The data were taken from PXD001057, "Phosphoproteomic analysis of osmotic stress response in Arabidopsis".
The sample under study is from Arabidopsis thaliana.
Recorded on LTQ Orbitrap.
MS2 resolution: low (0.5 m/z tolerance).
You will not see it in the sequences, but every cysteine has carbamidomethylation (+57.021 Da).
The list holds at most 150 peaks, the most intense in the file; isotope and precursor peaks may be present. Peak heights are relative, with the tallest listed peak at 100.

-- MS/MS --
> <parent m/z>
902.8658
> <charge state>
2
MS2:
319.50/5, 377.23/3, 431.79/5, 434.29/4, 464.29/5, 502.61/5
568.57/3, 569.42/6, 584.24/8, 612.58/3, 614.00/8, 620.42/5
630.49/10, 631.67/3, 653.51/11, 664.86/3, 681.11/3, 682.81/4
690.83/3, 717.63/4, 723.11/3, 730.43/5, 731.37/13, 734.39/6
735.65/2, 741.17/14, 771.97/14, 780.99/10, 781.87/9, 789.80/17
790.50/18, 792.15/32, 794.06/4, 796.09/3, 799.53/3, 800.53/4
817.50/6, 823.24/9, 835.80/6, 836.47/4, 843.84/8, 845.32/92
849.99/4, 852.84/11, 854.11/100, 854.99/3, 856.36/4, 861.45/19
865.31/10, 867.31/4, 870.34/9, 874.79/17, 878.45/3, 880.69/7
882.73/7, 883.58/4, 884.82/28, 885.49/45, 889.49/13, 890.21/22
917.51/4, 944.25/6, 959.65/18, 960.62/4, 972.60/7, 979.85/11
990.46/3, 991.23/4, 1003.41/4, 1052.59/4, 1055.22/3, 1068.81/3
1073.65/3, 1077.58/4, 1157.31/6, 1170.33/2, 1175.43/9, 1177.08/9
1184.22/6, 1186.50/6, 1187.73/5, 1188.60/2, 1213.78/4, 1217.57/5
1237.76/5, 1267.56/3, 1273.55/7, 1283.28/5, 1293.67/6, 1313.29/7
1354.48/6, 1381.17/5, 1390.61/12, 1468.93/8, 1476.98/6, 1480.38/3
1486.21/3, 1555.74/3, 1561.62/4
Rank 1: LLTSSQSES[Phospho]GN[Deamidated]GEDSGR
Estimated probability: 98%
Formula: C66H110N21O36P
Monoisotopic mass: 1803.7160 Da
Share of listed intensity explained: 33%
Peaks accounted for:
854.11  precursor-H3PO4^2
792.15  y8
861.45  y9-H3PO4
959.65  y9
789.80  y15^2
741.17  y15-H3PO4^2
1390.61  y13
780.99  y15-H2O^2
630.49  b6
1175.43  y11
972.60  b10-H3PO4
1273.55  b13-H3PO4
620.42  y6
960.62  y9 iso1
434.29  y4
1077.58  y11-H3PO4
1561.62  y15-NH3
1052.59  b10-H2O
717.63  b7
990.46  y10-H3PO4
612.58  b6-H2O
631.67  b6 iso1
1555.74  b15-H2O